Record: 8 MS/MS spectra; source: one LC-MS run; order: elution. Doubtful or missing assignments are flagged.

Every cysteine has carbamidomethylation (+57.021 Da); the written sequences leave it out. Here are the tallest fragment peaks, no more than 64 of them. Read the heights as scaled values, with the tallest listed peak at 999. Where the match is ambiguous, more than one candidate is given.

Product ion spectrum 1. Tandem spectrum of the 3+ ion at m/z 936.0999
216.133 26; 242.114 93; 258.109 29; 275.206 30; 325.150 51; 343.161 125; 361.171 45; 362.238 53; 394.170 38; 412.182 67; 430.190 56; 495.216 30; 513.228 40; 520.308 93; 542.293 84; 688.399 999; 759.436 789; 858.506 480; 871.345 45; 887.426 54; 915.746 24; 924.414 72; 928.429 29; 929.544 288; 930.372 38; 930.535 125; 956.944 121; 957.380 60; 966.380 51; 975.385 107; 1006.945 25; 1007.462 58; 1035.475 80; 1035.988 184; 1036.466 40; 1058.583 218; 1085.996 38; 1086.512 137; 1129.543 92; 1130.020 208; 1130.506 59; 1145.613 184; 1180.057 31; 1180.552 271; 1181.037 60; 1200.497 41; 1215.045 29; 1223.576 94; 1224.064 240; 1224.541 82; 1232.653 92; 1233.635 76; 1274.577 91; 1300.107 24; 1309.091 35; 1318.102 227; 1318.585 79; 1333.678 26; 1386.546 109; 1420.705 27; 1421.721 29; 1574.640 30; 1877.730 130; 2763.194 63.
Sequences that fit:
* ATSTSTSTGTGPEGESTSSEAVAPASASKK plus a sodium ion in place of a proton (+21.982 Da), site not determined [90%]
Explained peaks: 216.133 int SK; 242.114 b3-H2O; 275.206 y2; 343.161 b4-H2O; 361.171 b4; 362.238 y3; 430.190 b5-H2O; 520.308 y5; 542.293 int PASASK; 688.399 y7; 759.436 y8; 858.506 y9; 929.544 y10; 1035.475 y22++; 1058.583 y11; 1085.996 y23++; 1129.543 y24++; 1145.613 y12; 1180.057 y25++; 1200.497 b13; 1215.045 y26-NH3++; 1223.576 y26++; 1232.653 y13; 1309.091 y28-NH3++; 1333.678 y14; 1386.546 b15; 1420.705 y15; 1574.640 b17; 1877.730 b20

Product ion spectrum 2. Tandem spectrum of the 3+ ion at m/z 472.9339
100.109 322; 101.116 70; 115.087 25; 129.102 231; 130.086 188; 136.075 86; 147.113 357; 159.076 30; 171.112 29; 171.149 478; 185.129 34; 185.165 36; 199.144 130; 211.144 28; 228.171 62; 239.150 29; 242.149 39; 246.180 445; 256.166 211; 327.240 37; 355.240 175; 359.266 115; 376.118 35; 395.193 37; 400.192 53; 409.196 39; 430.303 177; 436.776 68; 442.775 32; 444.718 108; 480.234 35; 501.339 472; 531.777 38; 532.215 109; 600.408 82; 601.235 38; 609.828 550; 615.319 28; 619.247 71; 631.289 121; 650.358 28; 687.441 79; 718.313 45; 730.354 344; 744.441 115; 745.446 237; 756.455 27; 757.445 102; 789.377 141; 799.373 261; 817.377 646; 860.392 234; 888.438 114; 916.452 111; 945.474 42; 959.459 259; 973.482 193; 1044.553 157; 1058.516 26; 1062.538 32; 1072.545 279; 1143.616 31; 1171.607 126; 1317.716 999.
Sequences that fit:
* VVRPM(diox)DSVAAIVK [90%]
Calculated monoisotopic mass: 1415.7806 Da; Cleavages seen: 11 of 12
Explained peaks: 129.102 y1-H2O; 130.086 y1-NH3; 147.113 y1; 171.112 int VA; 171.149 a2; 185.129 int AI; 199.144 b2; 228.171 y2-H2O; 242.149 int VAA; 246.180 y2; 256.166 int AAI; 355.240 b3; 359.266 y3; 376.118 int PM(diox)D; 400.192 b7-H2O++; 409.196 b7++; 430.303 y4; 501.339 y5; 531.777 y10++; 532.215 int RPM(diox)D; 600.408 y6; 609.828 y11++; 615.319 b5; 650.358 y12-H2O++; 687.441 y7; 730.354 b6; 799.373 b7-H2O; 817.377 b7; 916.452 b8; 1058.516 b10; 1062.538 y10; 1143.616 a11; 1171.607 b11; 1317.716 y12

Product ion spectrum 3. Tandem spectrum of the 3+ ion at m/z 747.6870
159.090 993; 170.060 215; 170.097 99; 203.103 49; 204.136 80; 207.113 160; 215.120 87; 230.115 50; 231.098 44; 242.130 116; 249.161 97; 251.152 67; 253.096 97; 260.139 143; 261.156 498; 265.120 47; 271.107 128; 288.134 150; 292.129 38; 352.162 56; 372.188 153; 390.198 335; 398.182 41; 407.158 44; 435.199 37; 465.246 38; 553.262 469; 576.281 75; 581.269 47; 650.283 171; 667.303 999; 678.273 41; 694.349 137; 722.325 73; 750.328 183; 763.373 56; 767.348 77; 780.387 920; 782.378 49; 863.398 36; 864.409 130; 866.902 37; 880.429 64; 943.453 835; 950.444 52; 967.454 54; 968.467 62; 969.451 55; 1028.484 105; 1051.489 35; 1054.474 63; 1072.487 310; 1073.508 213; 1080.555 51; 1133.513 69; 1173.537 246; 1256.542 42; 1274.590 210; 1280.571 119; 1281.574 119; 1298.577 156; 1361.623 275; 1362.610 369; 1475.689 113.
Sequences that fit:
* WTQVN(deam)HLSTTEYLNYEGGK [95%]
Calculated monoisotopic mass: 2240.0386 Da; Cleavages seen: 13 of 18
Explained peaks: 159.090 immonium W; 203.103 int TT; 204.136 y2; 230.115 int TQ; 231.098 int TE; 251.152 int HL; 260.139 a2; 261.156 y3; 288.134 b2; 352.162 int VN(deam)H; 372.188 y4-H2O; 390.198 y4; 398.182 b3-H2O; 407.158 int NYE; 465.246 int VN(deam)HL; 553.262 y5; 576.281 b10-H2O++; 650.283 y6-NH3; 667.303 y6; 722.325 b12-H2O++; 750.328 b6-NH3; 767.348 b6; 780.387 y7; 863.398 b7-NH3; 880.429 b7; 943.453 y8; 950.444 b8-NH3; 967.454 b8; 968.467 y17-H2O++; 1051.489 b9-NH3; 1054.474 y9-H2O; 1072.487 y9; 1173.537 y10; 1274.590 y11; 1281.574 b11-NH3; 1361.623 y12

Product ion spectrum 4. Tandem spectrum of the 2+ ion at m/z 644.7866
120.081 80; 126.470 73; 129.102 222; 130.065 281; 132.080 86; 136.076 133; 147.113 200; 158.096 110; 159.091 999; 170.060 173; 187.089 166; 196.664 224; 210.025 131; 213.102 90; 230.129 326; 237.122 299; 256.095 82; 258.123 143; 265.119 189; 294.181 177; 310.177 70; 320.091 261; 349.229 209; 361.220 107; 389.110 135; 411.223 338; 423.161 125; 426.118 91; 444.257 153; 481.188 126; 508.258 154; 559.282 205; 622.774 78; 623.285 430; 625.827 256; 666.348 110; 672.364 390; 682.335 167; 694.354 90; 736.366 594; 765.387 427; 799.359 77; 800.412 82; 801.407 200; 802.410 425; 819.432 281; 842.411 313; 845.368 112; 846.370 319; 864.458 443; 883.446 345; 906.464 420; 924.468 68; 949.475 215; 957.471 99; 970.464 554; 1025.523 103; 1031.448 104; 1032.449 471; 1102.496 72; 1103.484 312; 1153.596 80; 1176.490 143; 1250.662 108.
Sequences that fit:
* WAWM(diox)DGVTYK [75%]
Explained peaks: 129.102 y1-H2O; 136.076 immonium Y; 147.113 y1; 159.091 immonium W; 230.129 a2; 258.123 b2; 310.177 y2; 411.223 y3; 682.335 y6; 845.368 y7; 1031.448 y8; 1102.496 y9

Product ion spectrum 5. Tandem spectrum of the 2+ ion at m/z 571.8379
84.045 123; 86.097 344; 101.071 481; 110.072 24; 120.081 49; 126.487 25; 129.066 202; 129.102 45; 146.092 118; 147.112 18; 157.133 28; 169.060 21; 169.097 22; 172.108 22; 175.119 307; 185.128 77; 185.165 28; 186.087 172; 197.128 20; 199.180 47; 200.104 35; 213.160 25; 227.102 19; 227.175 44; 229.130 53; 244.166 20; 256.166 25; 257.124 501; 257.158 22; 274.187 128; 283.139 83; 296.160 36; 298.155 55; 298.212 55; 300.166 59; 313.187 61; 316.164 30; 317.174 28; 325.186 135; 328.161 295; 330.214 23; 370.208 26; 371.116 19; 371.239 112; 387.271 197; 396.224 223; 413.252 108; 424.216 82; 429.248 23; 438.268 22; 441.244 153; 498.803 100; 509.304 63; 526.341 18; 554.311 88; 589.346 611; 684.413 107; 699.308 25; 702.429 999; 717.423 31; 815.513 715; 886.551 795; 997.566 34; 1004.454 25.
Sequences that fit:
* AGQALLW(ox)LVR [90%]
Calculated monoisotopic mass: 1141.6608 Da; Cleavages seen: 8 of 9
Explained peaks: 84.045 immonium Q-NH3; 86.097 immonium L/I; 101.071 a2; 129.066 b2; 157.133 int AL-CO; 172.108 int QA-CO; 175.119 y1; 185.128 int AL; 185.165 int LV-CO; 186.087 int GQ; 199.180 int LL-CO; 200.104 int QA; 213.160 int LV; 227.175 int LL; 229.130 a3; 257.124 b3; 257.158 y2-NH3; 274.187 y2; 298.212 int ALL; 300.166 a4; 313.187 int QAL; 316.164 int LW(ox); 328.161 b4; 370.208 int GQAL; 387.271 y3; 413.252 a5; 424.216 b5-NH3; 429.248 int LLW(ox); 441.244 b5; 589.346 y4; 702.429 y5; 815.513 y6; 886.551 y7

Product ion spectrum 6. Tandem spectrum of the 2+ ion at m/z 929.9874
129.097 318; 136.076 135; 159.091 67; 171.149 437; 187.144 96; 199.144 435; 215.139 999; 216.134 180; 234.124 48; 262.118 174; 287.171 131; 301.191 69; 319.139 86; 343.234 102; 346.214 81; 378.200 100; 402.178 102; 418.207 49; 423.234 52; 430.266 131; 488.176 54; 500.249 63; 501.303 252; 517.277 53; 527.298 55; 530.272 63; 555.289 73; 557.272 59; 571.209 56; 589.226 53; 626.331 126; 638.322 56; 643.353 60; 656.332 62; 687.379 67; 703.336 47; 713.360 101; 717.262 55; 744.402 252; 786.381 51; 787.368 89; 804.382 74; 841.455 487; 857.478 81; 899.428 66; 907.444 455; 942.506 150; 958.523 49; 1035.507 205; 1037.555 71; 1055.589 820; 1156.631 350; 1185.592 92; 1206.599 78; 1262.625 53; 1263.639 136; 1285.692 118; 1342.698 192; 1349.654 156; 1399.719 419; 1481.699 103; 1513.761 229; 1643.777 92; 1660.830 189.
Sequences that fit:
* VVFNGGETPTLGWASKPV [99%]
Calculated monoisotopic mass: 1857.9625 Da; Cleavages seen: 15 of 17; Cleavage: one end was not made by the enzyme
Explained peaks: 159.091 immonium W; 171.149 a2; 199.144 b2; 215.139 y2; 216.134 int SK; 234.124 int FN-CO; 262.118 int FN; 287.171 int ASK; 319.139 int FNG; 343.234 y3; 346.214 b3; 402.178 int GWAS; 418.207 int VFNG; 430.266 y4; 500.249 b5-NH3; 501.303 y5; 517.277 b5; 555.289 int PTLGW; 557.272 b6-NH3; 626.331 int PTLGWA; 687.379 y6; 703.336 b7; 744.402 y7; 786.381 b8-H2O; 787.368 b8-NH3; 804.382 b8; 857.478 y8; 958.523 y9; 1055.589 y10; 1156.631 y11; 1285.692 y12; 1342.698 y13; 1399.719 y14; 1513.761 y15; 1660.830 y16

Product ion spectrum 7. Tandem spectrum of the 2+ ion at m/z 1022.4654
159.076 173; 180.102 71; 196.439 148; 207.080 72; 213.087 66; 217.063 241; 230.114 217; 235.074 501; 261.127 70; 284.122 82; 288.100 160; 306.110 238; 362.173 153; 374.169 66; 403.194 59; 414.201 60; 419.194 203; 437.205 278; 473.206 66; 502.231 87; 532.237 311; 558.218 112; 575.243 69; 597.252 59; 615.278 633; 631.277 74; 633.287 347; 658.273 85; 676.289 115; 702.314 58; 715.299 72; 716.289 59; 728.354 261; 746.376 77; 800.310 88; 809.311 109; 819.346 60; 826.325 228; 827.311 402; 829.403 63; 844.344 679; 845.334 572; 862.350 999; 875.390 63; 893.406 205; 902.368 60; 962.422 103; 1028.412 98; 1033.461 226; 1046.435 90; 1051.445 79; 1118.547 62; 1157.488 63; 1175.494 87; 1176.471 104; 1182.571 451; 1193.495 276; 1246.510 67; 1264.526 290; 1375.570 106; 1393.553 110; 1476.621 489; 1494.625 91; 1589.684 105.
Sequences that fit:
* TQGSSNTGEPSFAETIM(ox)SAL [99%]
Calculated monoisotopic mass: 2042.9103 Da; Cleavages seen: 10 of 19; Cleavage: one end was not made by the enzyme
Explained peaks: 159.076 int TG; 207.080 int M(ox)S-CO; 213.087 b2-NH3; 217.063 int M(ox)S-H2O; 230.114 b2; 235.074 int M(ox)S; 261.127 int IM(ox); 284.122 int GEP; 288.100 int M(ox)SA-H2O; 306.110 int M(ox)SA; 362.173 int TIM(ox); 374.169 b4; 403.194 int PSFA; 419.194 y4-H2O; 437.205 y4; 532.237 int PSFAE; 558.218 b6-NH3; 575.243 b6; 633.287 int PSFAET; 658.273 b7-H2O; 676.289 b7; 715.299 b8-H2O; 716.289 b8-NH3; 844.344 b9-H2O; 845.334 b9-NH3; 862.350 b9; 1028.412 b11-H2O; 1046.435 b11; 1175.494 b12-H2O; 1176.471 b12-NH3; 1182.571 y11; 1193.495 b12; 1246.510 b13-H2O; 1264.526 b13; 1375.570 b14-H2O; 1476.621 b15-H2O; 1494.625 b15; 1589.684 b16-H2O

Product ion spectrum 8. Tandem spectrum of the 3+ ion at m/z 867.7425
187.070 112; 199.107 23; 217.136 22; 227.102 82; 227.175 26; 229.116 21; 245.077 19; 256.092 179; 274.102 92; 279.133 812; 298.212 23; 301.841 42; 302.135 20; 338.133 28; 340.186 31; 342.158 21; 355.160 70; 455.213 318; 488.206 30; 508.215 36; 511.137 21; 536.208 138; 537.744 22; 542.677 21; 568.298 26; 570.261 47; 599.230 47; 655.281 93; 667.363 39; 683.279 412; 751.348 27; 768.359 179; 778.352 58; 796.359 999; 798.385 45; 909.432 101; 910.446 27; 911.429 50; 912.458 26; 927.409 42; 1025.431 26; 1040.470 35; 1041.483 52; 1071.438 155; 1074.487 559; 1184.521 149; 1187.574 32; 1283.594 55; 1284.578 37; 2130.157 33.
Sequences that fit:
* DASVDEPELDLVMIPEDGHFLPY [90%]
Calculated monoisotopic mass: 2600.1992 Da; Cleavages seen: 9 of 22; Cleavage: one end was not made by the enzyme
Explained peaks: 187.070 b2; 199.107 int EP-CO; 227.102 int EP; 229.116 int LD; 245.077 int DE; 256.092 b3-H2O; 274.102 b3; 279.133 y2; 302.135 int SVD; 340.186 int PEL; 355.160 b4-H2O; 455.213 int PELD; 488.206 b5; 536.208 int PEDGH; 537.744 y9++; 568.298 int PELDL; 599.230 b6-H2O; 667.363 int PELDLV; 683.279 int PEDGHF; 1071.438 b10; 1074.487 y9; 1184.521 b11; 1187.574 y10; 1283.594 b12

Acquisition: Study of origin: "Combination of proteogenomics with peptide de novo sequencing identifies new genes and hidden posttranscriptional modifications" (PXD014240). Sample origin: Sordaria macrospora. Sample conditions: strain: R19027 (wild type); genotype: wild type; genome: PRJNA391581; material: mycelium; time: 7 days; medium: BMM liquid medium; method: trypsin digestion, pH 8. The digest was prepared with trypsin.